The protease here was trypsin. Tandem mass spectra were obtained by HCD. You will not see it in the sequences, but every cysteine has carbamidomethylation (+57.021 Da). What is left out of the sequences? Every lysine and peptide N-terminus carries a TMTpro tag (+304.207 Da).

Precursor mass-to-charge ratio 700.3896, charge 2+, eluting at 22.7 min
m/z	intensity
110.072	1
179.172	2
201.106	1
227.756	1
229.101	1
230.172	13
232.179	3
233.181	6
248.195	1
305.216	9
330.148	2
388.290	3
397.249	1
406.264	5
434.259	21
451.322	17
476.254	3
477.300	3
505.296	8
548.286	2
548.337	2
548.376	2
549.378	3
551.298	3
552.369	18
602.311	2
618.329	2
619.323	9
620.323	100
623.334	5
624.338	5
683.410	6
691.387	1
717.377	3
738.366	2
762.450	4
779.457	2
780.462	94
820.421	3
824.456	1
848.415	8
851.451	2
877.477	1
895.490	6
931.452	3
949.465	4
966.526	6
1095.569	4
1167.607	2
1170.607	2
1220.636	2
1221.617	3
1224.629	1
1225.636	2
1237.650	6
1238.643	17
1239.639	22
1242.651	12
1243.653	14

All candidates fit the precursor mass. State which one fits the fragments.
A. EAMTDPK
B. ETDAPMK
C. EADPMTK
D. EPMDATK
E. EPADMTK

Result: C, EADPMTK. b and y ions that find a matching peak: 7 for A, 4 for B, 12 for C, 6 for D and 8 for E.

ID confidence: 0.99
Peak assignments: 201.106: internal-PM-CO; 229.101: internal-PM; 305.216: whole tag; 330.148: internal-PMT; 406.264: a1; 434.259: b1; 451.322: y1; 477.300: a2; 505.296: b2; 552.369: y2; 602.311: b3-H2O; 620.323: b3; 683.410: y3; 691.387: prec-H2O^2; 717.377: b4; 762.450: y4-H2O; 780.462: y4; 820.421: a5; 848.415: b5; 877.477: y5-H2O; 895.490: y5; 931.452: b6-H2O; 949.465: b6; 966.526: y6